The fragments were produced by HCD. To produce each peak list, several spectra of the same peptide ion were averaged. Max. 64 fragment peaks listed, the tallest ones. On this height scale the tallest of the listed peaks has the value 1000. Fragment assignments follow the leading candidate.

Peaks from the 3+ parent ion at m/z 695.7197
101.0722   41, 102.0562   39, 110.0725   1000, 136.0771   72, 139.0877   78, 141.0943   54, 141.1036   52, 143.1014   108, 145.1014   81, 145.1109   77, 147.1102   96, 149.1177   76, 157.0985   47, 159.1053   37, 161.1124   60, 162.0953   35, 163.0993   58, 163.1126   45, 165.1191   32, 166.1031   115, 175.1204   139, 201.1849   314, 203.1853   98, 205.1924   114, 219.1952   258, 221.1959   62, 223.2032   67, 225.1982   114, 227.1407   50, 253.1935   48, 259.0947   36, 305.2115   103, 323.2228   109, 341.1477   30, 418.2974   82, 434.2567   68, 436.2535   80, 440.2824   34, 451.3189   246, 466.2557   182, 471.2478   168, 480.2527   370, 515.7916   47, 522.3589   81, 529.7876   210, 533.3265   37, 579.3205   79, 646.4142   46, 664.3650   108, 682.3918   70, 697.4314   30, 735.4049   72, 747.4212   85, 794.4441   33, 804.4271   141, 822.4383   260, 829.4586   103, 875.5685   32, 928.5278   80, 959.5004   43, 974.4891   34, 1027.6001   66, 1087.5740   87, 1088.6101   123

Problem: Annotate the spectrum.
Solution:
y_1 +K(itraq8)	451.3189
y_2 +A	522.3589
y_3 +C(cam)	682.3918
y_4 +F	829.4586
y_5 +V	928.5278
y_6 +V	1027.6001
b_1 +(itraq8)-M	436.2535
b_3 +LD	664.3650
b_4 +A	735.4049
b_5 +S	822.4383
b_6 +H	959.5004
b_6++	480.2527
b_7++ +V	529.7876
b_8++ +V	579.3205
b_5-H2O	804.4271
b_6-H2O++	471.2478
a_5	794.4441
H immonium	110.0725
tag ion	305.2115

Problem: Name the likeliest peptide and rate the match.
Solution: (itraq8)-MLDASHVVVFC(cam)AK(itraq8) (confident)

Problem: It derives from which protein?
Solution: Oxygen-insensitive NAD(P)H nitroreductase (nfsB, P38489), residues 75 to 87.

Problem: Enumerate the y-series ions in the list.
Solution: y1, y2, y3, y4, y5 and y6.